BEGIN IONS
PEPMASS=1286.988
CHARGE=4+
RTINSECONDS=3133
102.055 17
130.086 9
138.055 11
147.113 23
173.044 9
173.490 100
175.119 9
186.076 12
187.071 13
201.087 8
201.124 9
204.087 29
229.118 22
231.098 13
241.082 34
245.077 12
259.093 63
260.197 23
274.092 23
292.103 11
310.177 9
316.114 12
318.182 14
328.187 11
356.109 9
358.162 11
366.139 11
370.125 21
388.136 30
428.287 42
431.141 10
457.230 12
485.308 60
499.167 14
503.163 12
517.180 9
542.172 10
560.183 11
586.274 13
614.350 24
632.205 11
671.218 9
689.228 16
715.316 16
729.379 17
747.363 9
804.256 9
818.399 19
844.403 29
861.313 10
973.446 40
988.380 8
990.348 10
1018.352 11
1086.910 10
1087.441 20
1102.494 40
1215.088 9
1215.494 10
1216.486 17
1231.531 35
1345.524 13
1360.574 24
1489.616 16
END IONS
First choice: unknown
Neutral mass: 5143.923 Da

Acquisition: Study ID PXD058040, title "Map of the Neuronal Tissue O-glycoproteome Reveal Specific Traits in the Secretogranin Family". This one is from Homo sapiens. Proteolytic enzyme: trypsin. Recorded with HCD fragmentation (instrument: Orbitrap Fusion).